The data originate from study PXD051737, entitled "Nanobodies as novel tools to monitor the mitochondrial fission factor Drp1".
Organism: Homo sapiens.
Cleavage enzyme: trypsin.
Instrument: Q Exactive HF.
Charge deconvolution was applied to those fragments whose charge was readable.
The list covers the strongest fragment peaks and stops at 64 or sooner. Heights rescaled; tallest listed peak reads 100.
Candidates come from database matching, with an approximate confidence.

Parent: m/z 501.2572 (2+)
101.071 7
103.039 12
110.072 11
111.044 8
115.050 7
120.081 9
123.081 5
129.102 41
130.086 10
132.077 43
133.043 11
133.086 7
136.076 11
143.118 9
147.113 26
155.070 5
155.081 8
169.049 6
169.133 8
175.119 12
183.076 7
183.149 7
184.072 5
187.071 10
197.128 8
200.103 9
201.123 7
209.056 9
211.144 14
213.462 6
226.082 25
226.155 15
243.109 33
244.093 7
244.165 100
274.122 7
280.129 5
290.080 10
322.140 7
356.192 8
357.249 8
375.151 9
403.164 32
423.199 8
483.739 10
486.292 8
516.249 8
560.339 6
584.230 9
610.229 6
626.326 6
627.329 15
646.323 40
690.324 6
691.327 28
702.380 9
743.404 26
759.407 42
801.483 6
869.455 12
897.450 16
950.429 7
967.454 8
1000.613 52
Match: NQLC[+57.0215]EIPK - 0.99
PTMs: carbamidomethylation on C4
Monoisotopic mass: 1000.5012 Da
Bond coverage: 6 of 7
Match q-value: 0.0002
From protein: Leucine-rich repeat-containing protein 40 (LRRC40, Q9H9A6)
Position in protein: 435-442
Neutral mass: 1000.500 Da
Residues the ladder does not order: N1-Q2
Fragment annotation: 101.071 Q immonium, 129.102 y1-H2O, 130.086 y1-NH3, 133.043 C(cam) immonium, 147.113 y1, 226.082 b2-NH3, 226.155 y2-H2O, 243.109 b2, 244.165 y2, 356.192 b3, 357.249 y3, 403.164 int LC[+57.0215]E, 486.292 y4, 516.249 int LC[+57.0215]EI, 646.323 y5, 759.407 y6, 869.455 y7-H2O